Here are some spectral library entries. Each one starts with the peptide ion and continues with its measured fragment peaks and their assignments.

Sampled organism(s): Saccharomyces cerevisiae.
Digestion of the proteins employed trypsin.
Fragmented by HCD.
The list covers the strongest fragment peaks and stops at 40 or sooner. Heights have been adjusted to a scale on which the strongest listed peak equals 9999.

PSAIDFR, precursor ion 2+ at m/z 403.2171
[72.081, 3117]
[84.045, 751]
[84.081, 1808]
[86.097, 7363] <imm L/I>
[102.056, 674]
[110.072, 2937]
[120.082, 9999] <imm F>
[129.103, 2235]
[130.087, 1232]
[136.077, 1348]
[143.119, 2031]
[147.114, 1637]
[157.098, 2230] <a2>
[158.094, 730] <y1-NH3>
[166.088, 3535]
[167.083, 886] <b2-H2O>
[173.506, 548]
[175.120, 3337] <y1>
[183.114, 759]
[185.094, 1438] <b2>
[197.130, 568]
[200.141, 963]
[225.100, 1608]
[233.167, 818]
[238.121, 735] <b3-H2O>
[247.113, 546]
[256.132, 736] <b3>
[258.147, 656]
[305.164, 862] <y2-NH3>
[321.704, 671]
[322.190, 9750] <y2>
[371.238, 618]
[437.218, 608] <y3>
[446.276, 1550]
[550.304, 585] <y4>
[559.361, 3020]
[621.341, 1981] <y5>
[642.399, 1010]
[682.304, 698]
[708.373, 5610] <y6>
Conf.: very strong

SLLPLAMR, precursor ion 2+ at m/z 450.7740
[84.045, 1481]
[84.081, 1254]
[86.097, 7782] <imm L/I>
[101.071, 474]
[102.056, 596]
[115.087, 247]
[120.082, 3154]
[129.103, 3679]
[130.087, 453]
[136.077, 390]
[147.114, 701]
[158.094, 269] <y1-NH3>
[173.130, 5595] <a2>
[173.510, 579]
[175.120, 1573] <y1>
[183.151, 784] <int. LP-CO>
[186.125, 669]
[201.125, 4965] <b2>
[211.146, 840] <int. LP>
[217.135, 1058]
[245.131, 925]
[252.654, 432]
[275.165, 326]
[282.184, 505] <int. PLA>
[288.205, 3942]
[294.173, 3435] <y5++>
[314.210, 287] <b3>
[377.200, 1142] <y3>
[392.201, 326]
[403.234, 1120]
[413.223, 384] <int. PLAM>
[430.249, 301]
[490.285, 1468] <y4>
[516.318, 700]
[570.312, 534] <y5-NH3>
[587.338, 9999] <y5>
[592.723, 408]
[645.362, 840]
[700.423, 1977] <y6>
[756.394, 380]
Conf.: very strong